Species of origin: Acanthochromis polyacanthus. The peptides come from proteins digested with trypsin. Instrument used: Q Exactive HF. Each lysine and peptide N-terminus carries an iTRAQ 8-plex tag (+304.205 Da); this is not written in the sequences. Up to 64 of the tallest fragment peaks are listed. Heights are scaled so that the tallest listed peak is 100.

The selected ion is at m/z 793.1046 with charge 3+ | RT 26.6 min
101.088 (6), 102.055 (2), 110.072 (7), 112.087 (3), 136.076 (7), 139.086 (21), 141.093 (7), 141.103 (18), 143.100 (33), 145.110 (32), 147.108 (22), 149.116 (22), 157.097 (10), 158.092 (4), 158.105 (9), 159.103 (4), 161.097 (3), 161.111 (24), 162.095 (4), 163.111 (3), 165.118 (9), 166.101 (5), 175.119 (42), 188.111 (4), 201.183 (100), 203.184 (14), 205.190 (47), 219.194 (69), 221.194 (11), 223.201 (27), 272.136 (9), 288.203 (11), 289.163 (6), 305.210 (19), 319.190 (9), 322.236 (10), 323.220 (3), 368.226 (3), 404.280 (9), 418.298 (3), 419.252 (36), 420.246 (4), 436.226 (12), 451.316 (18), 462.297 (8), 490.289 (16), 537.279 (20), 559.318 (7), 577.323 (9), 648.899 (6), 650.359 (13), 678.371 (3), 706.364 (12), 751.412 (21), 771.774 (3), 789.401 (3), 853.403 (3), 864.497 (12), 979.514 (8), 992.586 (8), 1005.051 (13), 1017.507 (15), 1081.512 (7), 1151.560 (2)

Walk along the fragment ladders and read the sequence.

From precursor m/z 793.1046 and charge 3+, the neutral mass comes to 2376.292 Da.

Starting from water plus a proton (19.018), the y series reads from the C-terminus:
y1 175.119: +156.101 = R
y2 289.163: +114.044 = N
y3 436.226: +147.063 = F
y4 537.279: +101.053 = T
y5 650.359: +113.080 = L/I
y6 751.412: +101.053 = T
y7 864.497: +113.085 = L/I
Final y -> MH+: 1512.80 = a gap of unknown composition

Take a proton (1.007) as the start and read the b series from the N-terminus:
b1 419.252: +418.245 = N with the terminal +304.21
b2 490.289: +71.037 = A
b3 577.323: +87.034 = S
b4 706.364: +129.041 = E
b5 853.403: +147.039 = M(+15.99)
b7 1081.512: +228.109 = a gap that may be D + L/I, or E + V, or M + P (this step gives no order)

Across the two ladders, b 1081.512 to the complement of y 864.497: 432.30 = K(+304.21)

What the steps support is NASEM(ox)[228.109]KLTLTFNR; they leave the rest open. L is written for L/I.

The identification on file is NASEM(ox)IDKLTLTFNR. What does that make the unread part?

ID accounts for the 228.109 gap (calc. 228.111).
Its calculated mass is 2376.293 Da, and the precursor gives 2376.292.

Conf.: very strong
Fragment annotation: 102.06 -> immonium E; 112.09 -> immonium R-NH3; 158.09 -> y1-NH3; 175.12 -> y1; 272.14 -> y2-NH3; 289.16 -> y2; 305.21 -> intact tag; 419.25 -> b1; 436.23 -> y3; 462.30 -> a2; 490.29 -> b2; 537.28 -> y4; 559.32 -> b3-H2O; 577.32 -> b3; 648.90 -> y8^2+; 650.36 -> y5; 678.37 -> a4; 706.36 -> b4; 751.41 -> y6; 771.77 -> prec-CH4SO^3+; 789.40 -> b5-CH4SO; 853.40 -> b5; 864.50 -> y7; 1017.51 -> b7-CH4SO; 1081.51 -> b7